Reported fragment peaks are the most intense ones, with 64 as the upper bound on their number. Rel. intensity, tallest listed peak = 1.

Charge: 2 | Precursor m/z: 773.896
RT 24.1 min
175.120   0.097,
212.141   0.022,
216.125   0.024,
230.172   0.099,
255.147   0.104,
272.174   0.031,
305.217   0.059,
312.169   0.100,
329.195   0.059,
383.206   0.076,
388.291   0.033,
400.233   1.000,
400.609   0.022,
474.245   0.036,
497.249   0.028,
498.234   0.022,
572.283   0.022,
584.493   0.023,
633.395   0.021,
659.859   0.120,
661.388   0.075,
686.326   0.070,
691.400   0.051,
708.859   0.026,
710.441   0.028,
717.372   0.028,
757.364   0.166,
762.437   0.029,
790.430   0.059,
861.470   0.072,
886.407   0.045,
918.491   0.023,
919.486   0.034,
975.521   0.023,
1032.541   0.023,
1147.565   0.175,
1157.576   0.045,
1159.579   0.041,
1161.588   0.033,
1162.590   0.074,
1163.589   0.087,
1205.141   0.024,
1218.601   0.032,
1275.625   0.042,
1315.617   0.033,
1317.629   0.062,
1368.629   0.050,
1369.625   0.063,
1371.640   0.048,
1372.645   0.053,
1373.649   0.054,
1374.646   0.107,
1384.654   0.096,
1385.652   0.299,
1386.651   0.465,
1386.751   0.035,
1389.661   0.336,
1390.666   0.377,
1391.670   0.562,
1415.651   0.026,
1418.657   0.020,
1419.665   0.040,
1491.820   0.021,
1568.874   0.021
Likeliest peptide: [Acetyl]-ADK[TMTpro]EAGGGDAGPR
Confidence: very high, 99%
Molecular formula: C57[13C]7H104N18[15N]2O24; Monoisotopic mass: 1545.7708 Da; Protein's organism: Mus musculus; Stretches of unproven order: none
Ions assigned: 175.120: y1; 255.147: y2-NH3; 272.174: y2; 305.217: whole tag; 312.169: y3-NH3; 329.195: y3; 383.206: y4-NH3; 400.233: y4; 497.249: y5-H2O; 498.234: y5-NH3; 572.283: y6; 633.395: a3; 659.859: y11 2+; 661.388: b3; 686.326: y8; 708.859: y12-NH3 2+; 717.372: y12 2+; 757.364: y9; 762.437: a4; 790.430: b4; 861.470: b5; 886.407: y10; 918.491: b6; 975.521: b7; 1032.541: b8; 1147.565: b9; 1218.601: b10; 1275.625: b11

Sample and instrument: The sample comes from Mus musculus. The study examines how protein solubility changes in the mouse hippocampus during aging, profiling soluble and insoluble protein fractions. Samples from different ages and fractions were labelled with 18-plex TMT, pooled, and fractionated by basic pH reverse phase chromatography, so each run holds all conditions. Experimental condition: run type: fraction series; material: hippocampus; fraction: 8. The enzyme used for digestion was trypsin. Which instrument and fragmentation? Orbitrap Exploris 480 and HCD.